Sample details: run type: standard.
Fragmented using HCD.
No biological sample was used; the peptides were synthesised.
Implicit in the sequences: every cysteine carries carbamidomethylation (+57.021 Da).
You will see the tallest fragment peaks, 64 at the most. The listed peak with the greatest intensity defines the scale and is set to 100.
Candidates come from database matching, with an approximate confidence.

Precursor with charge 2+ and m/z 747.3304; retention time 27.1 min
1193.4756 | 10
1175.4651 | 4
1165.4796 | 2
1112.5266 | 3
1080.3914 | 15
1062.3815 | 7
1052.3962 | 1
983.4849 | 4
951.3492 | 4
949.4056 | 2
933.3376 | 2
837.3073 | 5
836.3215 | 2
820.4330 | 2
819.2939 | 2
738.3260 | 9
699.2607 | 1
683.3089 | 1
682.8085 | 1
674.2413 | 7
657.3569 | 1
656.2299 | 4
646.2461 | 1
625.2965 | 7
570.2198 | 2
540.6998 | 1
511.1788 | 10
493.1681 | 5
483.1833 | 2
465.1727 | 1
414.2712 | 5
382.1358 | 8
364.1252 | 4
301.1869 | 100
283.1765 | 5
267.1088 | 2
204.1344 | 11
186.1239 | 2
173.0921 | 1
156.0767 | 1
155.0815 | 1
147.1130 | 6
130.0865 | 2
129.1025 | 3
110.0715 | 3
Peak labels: 147.1130 y1 +K; 204.1344 y2 +G; 301.1869 y3 +P; 414.2712 y4 +I; 657.3569 y6 +NE; 983.4849 y8 +YY; 1112.5266 y9 +E; 625.2965 y10++ +H; 682.8085 y11++ +D; 382.1358 b3 +EDH; 511.1788 b4 +E; 674.2413 b5 +Y; 837.3073 b6 +Y; 951.3492 b7 +N; 1080.3914 b8 +E; 540.6998 b8++; 1193.4756 b9 +I; 129.1025 y1-H2O; 130.0865 y1-NH3; 186.1239 y2-H2O; 283.1765 y3-H2O; 364.1252 b3-H2O; 493.1681 b4-H2O; 656.2299 b5-H2O; 819.2939 b6-H2O; 933.3376 b7-H2O; 1062.3815 b8-H2O; 1175.4651 b9-H2O; 483.1833 a4; 646.2461 a5; 1052.3962 a8; 1165.4796 a9; 738.3260 precursor-H2O++; 155.0815 int. PG; 267.1088 int. HE; 570.2198 int. EYYN; 110.0715 imm. H; 683.3089 y11++ iso1
Peptide: EDHEYYNEIPGK (confidence 99%)
Chemical formula: C66H92N16O24; Explained intensity: 96%; Measured neutral mass: 1492.646 Da